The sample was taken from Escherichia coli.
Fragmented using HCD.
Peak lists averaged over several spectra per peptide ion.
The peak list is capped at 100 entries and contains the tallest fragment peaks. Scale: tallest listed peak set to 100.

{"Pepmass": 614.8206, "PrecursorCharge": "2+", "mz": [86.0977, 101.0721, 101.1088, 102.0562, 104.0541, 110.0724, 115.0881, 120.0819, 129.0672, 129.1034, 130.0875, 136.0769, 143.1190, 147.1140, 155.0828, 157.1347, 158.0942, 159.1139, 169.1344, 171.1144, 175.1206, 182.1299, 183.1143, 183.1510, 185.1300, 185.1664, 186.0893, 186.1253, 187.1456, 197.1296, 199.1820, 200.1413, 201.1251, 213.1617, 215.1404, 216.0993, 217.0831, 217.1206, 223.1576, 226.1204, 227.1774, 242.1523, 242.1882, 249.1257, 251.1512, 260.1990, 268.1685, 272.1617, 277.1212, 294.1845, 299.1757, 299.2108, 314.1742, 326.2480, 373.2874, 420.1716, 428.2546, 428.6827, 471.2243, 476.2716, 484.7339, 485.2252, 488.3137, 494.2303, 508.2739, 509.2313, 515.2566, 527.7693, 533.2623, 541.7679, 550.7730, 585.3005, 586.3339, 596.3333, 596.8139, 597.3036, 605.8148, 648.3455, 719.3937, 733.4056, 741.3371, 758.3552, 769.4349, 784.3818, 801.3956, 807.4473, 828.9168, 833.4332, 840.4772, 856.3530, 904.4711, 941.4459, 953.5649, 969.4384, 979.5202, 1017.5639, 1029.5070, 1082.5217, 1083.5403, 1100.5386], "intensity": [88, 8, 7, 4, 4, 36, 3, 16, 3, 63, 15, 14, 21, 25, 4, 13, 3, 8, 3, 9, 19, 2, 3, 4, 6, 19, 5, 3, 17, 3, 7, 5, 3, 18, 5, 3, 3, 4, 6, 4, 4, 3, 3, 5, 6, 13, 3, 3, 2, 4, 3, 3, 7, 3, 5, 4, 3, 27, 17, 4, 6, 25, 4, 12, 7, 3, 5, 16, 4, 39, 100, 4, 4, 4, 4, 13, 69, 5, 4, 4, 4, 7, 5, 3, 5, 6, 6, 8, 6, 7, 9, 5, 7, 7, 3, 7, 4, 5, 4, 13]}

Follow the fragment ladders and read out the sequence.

The neutral mass calculated from the precursor m/z 614.8206 and charge 2+ is 1227.627 Da.

For the y series, read from the C-terminus and start from water plus a proton (19.018):
y1 147.1140: +128.0962 = K
y2 260.1990: +113.0850 = L/I
y3 373.2874: +113.0884 = L/I
y4 488.3137: +115.0263 = D
y 1029.5070: +541.1933 = residues not identified by this step
y 1100.5386: +71.0316 = A
Gap between the last y ion and the whole peptide (MH+): 128.10 = K

b ions: N-terminus first, starting mass one proton (1.007):
b2 200.1413: +199.1340 = a gap (could be A + K, in either order)
b3 299.2108: +99.0695 = V
b 741.3371: +442.1263 = residues not identified by this step
b 856.3530: +115.0159 = D
b 969.4384: +113.0854 = L/I
b 1082.5217: +113.0833 = L/I
Spacing between the final b ion and MH+ minus water: 128.10 = K

These steps get as far as KAV<gap 442.1263>DLLK, leaving the gaps open. Each L may be isoleucine.

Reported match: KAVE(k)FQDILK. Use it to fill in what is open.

442.1263 = E(k)FQ (calculated 442.125)
Whole peptide: calculated 1227.627 Da, measured 1227.627.

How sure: 99%
Fragment matches:
86.0977  imm L/I
101.0721  imm Q
101.1088  a1
120.0819  imm F
129.1034  y1-18
130.0875  y1-17
143.1190  internal-AV-28
147.1140  y1
171.1144  internal-AV
182.1299  b2-18
183.1143  b2-17
199.1820  internal-IL-28
200.1413  b2
227.1774  internal-IL
242.1882  y2-18
260.1990  y2
299.2108  b3
373.2874  y3
420.1716  b7-17^2
428.6827  b7^2
485.2252  b8^2
488.3137  y4
515.2566  y8^2
533.2623  b9-17^2
541.7679  b9^2
550.7730  y9^2
605.8148  precursor-18^2
741.3371  b6
856.3530  b7
941.4459  a8
969.4384  b8
1029.5070  y8
1082.5217  b9
1083.5403  y9-17
1100.5386  y9